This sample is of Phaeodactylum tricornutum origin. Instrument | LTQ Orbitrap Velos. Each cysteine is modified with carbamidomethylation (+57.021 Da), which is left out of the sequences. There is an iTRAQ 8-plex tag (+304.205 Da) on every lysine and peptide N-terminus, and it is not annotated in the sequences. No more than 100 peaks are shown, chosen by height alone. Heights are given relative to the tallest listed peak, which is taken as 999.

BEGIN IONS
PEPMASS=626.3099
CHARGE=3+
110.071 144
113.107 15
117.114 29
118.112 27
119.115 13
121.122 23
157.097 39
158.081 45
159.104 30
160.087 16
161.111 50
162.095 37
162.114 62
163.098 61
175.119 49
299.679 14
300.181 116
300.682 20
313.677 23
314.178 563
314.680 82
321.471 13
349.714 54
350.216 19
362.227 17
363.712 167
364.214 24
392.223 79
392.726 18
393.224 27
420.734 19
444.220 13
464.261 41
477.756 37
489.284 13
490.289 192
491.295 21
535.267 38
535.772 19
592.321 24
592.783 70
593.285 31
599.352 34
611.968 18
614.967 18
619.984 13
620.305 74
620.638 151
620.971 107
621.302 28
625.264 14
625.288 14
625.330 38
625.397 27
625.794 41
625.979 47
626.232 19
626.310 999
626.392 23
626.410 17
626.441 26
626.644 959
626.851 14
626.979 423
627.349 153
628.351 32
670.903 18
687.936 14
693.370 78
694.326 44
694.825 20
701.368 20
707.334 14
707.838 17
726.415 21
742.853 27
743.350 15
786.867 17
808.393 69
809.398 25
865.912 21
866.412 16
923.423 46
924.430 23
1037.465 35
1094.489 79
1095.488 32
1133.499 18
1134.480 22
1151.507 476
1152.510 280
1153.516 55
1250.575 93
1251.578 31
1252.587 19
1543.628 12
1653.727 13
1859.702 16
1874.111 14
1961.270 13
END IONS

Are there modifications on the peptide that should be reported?
No, nothing to report.

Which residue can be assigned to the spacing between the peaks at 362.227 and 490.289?
The peaks are 128.062 apart, matching glutamine (Q) with residue mass 128.059.

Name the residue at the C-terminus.
Arginine [R].

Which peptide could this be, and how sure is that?
* GQHVGGNDDTQAAFR, probability 0.99

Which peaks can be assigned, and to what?
626.310 [p(3+)]; 314.178 [b_3(2+)]; 1151.507 [y_11]; 1152.510 [y_11 isotope]; 490.289 [b_2]; 363.712 [b_4(2+)]; 620.638 [p-NH3(3+)]; 110.071 [Imm-H]; 620.971 [p-NH3(3+) isotope]; 1250.575 [y_12]; 314.680 [b_3(2+) isotope]; 1094.489 [y_10]; 392.223 [b_5(2+)]; 693.370 [y_6]; 620.305 [p-H2O(3+)]; 592.783 [b_9(2+)]; 808.393 [y_7]; 1153.516 [y_11 2nd isotope]; 175.119 [y_1]; 923.423 [y_8]; 694.326 [y_13(2+)]; 464.261 [y_4]; 157.097 [int. VG]; 535.267 [b_8(2+)]; 477.756 [b_7(2+)]; 1037.465 [y_9]; 599.352 [a_3]; 1095.488 [y_10 isotope]; 593.285 [b_9(2+) isotope]; 1251.578 [y_12 isotope]; 117.114 [reporter]; 621.302 [p-NH3(3+) 2nd isotope]; 118.112 [reporter]; 742.853 [b_12(2+)]; 809.398 [y_7 isotope]; 592.321 [y_5]; 364.214 [b_4(2+) isotope]; 924.430 [y_8 isotope]; 121.122 [reporter]; 1134.480 [y_11-NH3]; 491.295 [b_2 isotope]; 726.415 [b_4]; 694.825 [y_13(2+) isotope]; 535.772 [b_8(2+) isotope]; 420.734 [b_6(2+)]; 1252.587 [y_12 2nd isotope]; 1133.499 [y_11-H2O]; 392.726 [b_5(2+) isotope]; 707.838 [b_11(2+) isotope]; 362.227 [b_1]; 113.107 [reporter]; 743.350 [b_12(2+) isotope]; 707.334 [b_11(2+)]; 119.115 [reporter]

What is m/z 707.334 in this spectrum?
Peak at m/z 707.334, assigned b_11(2+): the first 11 residues (GQHVGGNDDTQ), charge 2+.

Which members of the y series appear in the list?
y1, y4, y5, y6, y7, y8, y9, y10, y11, y12 and y13.

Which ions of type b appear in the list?
b1, b2, b3, b4, b5, b6, b7, b8, b9, b11 and b12.

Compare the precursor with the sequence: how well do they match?
Theoretical m/z = 626.3116, thus error = -2.8 ppm.